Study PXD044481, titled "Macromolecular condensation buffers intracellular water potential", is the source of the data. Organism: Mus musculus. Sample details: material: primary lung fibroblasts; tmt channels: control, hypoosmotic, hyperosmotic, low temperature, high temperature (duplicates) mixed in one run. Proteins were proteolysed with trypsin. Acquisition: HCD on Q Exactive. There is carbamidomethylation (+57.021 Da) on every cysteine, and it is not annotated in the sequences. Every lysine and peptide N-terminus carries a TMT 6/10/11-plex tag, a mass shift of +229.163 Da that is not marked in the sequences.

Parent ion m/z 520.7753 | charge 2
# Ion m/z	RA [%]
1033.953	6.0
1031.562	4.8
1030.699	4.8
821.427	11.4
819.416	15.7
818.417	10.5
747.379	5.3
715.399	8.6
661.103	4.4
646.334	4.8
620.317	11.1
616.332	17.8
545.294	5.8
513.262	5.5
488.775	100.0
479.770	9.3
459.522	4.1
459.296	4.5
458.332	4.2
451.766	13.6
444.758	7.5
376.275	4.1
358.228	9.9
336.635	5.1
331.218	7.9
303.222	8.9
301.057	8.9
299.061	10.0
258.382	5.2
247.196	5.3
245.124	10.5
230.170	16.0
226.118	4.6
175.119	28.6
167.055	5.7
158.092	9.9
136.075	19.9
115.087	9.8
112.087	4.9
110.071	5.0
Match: TM[Oxidation]MAVSR - 45%; TMM[Oxidation]AVSR - 45%
Positional isomers that this scan does not fully resolve.
Ion assignments for the first candidate: imm(R-NH3) = 112.087, y1-NH3 = 158.092, y1 = 175.119, whole tag = 230.170, y2-NH3 = 245.124, a1 = 303.222, b1 = 331.218, parent-CH4SO^2+ = 488.775, y5-H2O = 545.294, b4-CH4SO = 616.332, y6-CH4SO = 646.334, b5-CH4SO = 715.399